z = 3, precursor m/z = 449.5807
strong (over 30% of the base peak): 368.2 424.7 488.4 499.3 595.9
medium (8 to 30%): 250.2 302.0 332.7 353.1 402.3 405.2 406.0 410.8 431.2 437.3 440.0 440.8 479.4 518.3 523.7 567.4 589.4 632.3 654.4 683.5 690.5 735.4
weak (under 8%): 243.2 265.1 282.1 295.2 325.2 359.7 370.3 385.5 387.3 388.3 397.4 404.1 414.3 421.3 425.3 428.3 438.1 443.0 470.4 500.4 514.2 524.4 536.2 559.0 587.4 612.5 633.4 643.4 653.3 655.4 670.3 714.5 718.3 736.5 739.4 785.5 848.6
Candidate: [Carbamidomethyl]-VGANHQALPINR 75%; else VGANH[Carbamidomethyl]QALPINR 10%
Protein match: Vegetative catalase (katA, P26901)
Location: 345-356
Observed mass: 1345.720 Da
Annotation for the first candidate: 402.3 y3 | 499.3 y4 | 250.2 y4^2+ | 612.5 y5 | 683.5 y6 | 567.4 y10^2+ | 595.9 y11^2+ | 536.2 b5 | 332.7 b6^2+ | 735.4 b7 | 368.2 b7^2+ | 848.6 b8 | 424.7 b8^2+ | 518.3 b5-18 | 500.4 y4 M+1 | 736.5 b7 M+1

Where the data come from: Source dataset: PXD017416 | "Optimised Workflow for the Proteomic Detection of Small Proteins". The sample derives from Bacillus subtilis subsp. subtilis str. 168. Experimental condition: strain: 168 trp+; material: cells; extract: trypsin digest; method: LTQ Orbitrap Elite, CID. For digestion, trypsin was used. Fragmentation mode: CID. The fragment scans are low resolution (about ±0.5 m/z).